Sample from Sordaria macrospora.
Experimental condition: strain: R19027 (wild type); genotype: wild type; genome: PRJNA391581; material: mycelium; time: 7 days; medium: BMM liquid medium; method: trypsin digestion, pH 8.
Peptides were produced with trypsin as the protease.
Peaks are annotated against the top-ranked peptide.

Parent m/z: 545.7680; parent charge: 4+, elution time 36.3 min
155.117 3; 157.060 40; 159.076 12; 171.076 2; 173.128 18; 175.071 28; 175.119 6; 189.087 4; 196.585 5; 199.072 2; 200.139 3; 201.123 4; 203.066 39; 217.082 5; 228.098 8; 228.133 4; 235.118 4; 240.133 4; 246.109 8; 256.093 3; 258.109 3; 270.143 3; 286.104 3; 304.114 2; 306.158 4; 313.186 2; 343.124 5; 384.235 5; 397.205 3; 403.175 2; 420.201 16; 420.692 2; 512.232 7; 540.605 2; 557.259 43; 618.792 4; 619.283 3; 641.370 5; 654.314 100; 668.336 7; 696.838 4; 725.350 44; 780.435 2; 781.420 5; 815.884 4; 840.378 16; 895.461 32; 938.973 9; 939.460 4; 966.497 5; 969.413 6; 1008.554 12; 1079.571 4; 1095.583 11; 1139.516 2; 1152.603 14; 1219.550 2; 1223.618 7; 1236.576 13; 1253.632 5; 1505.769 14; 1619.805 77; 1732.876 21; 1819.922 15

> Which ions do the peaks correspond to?
y1 175.119; y2 306.158; y3 420.201; y4 557.259; y5 654.314; y6 725.350; y7 840.378; y7(2+) 420.692; y8 969.413; y10 1139.516; y11 1236.576; y11(2+) 618.792; y12(2+) 696.838; y13 1505.769; y14 1619.805; y14(3+) 540.605; y15 1732.876; y16 1819.922; y17(2+) 938.973; b2 203.066; b3 304.114; y3-17 403.175; y11-17 1219.550; b3-18 286.104; b4-18 343.124; a2 175.071; int. TG 159.076; int. SI-28 173.128; int. DT-28 189.087; int. DT-18 199.072; int. IN-28 200.139; int. SI 201.123; int. DT 217.082; int. TGS-18 228.098; int. IN 228.133; int. PH 235.118; int. TGS 246.109; int. NLR 384.235; int. PGLE 397.205; int. PGLED 512.232

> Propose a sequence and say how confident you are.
{"SDTGSINLRPGLEDAPHNMR": "99%"}

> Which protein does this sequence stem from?
Uncharacterized protein (SMACR_08399, A0A8S8ZGI5), residues 191 to 210.

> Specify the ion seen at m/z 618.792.
m/z 618.792, ion y11(2+), the last 11 residues (PGLEDAPHNMR), charge 2+.

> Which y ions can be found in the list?
y1, y2, y3, y4, y5, y6, y7, y8, y10, y11, y12, y13, y14, y15, y16 and y17.

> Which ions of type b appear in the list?
b2 and b3.